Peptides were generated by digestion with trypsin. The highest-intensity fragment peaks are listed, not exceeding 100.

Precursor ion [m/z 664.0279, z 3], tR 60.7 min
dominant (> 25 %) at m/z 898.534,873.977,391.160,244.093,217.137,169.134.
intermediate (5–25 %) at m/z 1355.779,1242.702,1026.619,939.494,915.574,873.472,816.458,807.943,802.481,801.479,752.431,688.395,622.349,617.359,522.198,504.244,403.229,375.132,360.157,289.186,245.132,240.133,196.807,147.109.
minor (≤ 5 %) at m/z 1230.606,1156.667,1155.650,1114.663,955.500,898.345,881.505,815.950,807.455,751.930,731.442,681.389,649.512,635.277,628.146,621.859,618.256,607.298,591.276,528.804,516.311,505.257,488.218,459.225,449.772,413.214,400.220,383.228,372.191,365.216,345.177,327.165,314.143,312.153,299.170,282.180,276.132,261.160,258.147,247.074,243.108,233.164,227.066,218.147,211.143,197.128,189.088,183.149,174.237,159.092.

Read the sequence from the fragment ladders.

Precursor: m/z 664.0279; charge: 3+; neutral mass: 1989.062 Da.

Stepping through the y ions from the C-terminus, beginning from water plus a proton (19.018):
y2 218.147: +199.129 = a gap that could be A + K
y3 289.186: +71.039 = A
y4 403.229: +114.043 = N
y5 516.311: +113.082 = L/I
y6 617.359: +101.048 = T
y7 688.395: +71.036 = A
y8 801.479: +113.084 = L/I
y9 898.534: +97.055 = P
y10 1026.619: +128.085 = K
y12 1242.702: +216.083 = a gap that could be D + T, or E + S
y13 1355.779: +113.077 = L/I
Delta (MH+ - last y): 634.29 = a gap of unknown composition

With a proton (1.007) as the starting point, the b ladder from the N-terminus reads:
b2 245.132: +244.125 = a gap that could be F + P, or L/I + M
b3 360.157: +115.025 = D
b4 488.218: +128.061 = Q
b5 635.277: +147.059 = F

What the steps support is [gap 244.125]DQFL[gap 216.083]KPLATLNA[gap 199.129]; they leave the rest open. Each L may be isoleucine.

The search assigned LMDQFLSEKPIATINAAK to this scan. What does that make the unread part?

Gap 244.125 -> LM (244.125)
Gap 216.083 -> SE (216.075)
Gap 199.129 -> AK (199.132)
Total: 1989.060 Da calculated, 1989.062 Da from the precursor.

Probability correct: 99%
Labelled peaks: int(PI-CO) (183.15), int(PI) (211.14), a2 (217.14), y2 (218.15), int(FL-CO) (233.16), int(DQ) (244.09), b2 (245.13), int(MD) (247.07), int(FL) (261.16), int(QF) (276.13), int(PIA) (282.18), y3 (289.19), int(INA) (299.17), int(SEK-H2O) (327.17), int(SEK) (345.18), b3 (360.16), int(MDQ) (375.13), int(PIAT) (383.23), int(DQF) (391.16), int(ATIN) (400.22), y4 (403.23), y9++ (449.77), b4 (488.22), int(DQFL) (504.24), y5 (516.31), int(MDQF) (522.20), y6 (617.36), b5-NH3 (618.26), y12++ (621.86), b5 (635.28), y7 (688.40), y14++ (751.93), y8 (801.48), y15-NH3++ (807.46), y15++ (815.95), y16++ (873.47), y9-NH3 (881.51), y9 (898.53), y10 (1026.62), y12 (1242.70), y13 (1355.78)